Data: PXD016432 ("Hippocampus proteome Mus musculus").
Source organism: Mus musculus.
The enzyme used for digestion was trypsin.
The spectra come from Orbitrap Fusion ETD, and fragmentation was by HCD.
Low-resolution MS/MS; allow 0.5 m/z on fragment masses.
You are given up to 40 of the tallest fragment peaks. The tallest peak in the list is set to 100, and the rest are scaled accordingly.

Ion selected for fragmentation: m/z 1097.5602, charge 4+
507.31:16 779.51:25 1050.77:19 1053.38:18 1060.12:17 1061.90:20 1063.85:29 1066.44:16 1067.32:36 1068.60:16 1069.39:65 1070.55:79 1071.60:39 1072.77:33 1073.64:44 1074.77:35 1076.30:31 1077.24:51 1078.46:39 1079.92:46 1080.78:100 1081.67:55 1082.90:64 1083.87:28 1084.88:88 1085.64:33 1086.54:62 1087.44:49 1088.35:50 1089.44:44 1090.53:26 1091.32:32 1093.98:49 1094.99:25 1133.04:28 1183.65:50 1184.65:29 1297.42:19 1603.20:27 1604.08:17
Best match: HLVIGMQYAGLPSINSLESIYNFC[Carbamidomethyl]DKPWVFAQMVAIFK
Posterior probability: 60%
Peaks accounted for: 507.31 = b9++, 779.51 = b7, 1053.38 = b10-NH3 or b20-H2O++, 1070.55 = b10, 1071.60 = b10 iso1, 1133.04 = y18++, 1183.65 = b11, 1184.65 = b11 iso1, 1297.42 = y21++, 1603.20 = y27++